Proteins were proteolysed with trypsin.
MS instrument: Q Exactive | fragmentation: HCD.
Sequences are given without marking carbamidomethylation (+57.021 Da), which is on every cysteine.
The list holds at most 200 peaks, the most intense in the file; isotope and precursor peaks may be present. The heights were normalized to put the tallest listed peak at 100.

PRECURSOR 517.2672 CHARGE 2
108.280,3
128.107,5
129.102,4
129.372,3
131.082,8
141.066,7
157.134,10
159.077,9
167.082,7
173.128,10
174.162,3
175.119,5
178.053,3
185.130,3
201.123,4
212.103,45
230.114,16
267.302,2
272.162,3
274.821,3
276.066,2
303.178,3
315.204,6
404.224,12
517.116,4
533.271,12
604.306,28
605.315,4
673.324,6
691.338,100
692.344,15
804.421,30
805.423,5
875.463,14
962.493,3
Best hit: ASALSAETGAR (0.99)
Modifications: none
Chemical formula: C41H72N14O17
Monoisotopic mass: 1032.5200 Da
Precursor error: -0.1 ppm
Cleavages seen: 9 of 10
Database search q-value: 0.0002
Measured neutral mass: 1032.520 Da
Residues whose order the peaks leave open: G9-A10
Assigned peaks: 131.082 a2, 141.066 b2-H2O, 157.134 internal AL-CO, 159.077 b2, 173.128 internal LS-CO, 175.119 y1, 185.130 internal AL, 201.123 internal LS, 212.103 b3-H2O, 230.114 b3, 272.162 internal SAL, 303.178 y3, 404.224 y4, 533.271 y5, 604.306 y6, 673.324 y7-H2O, 691.338 y7, 692.344 y7 M+1, 804.421 y8, 805.423 y8 M+1, 875.463 y9, 962.493 y10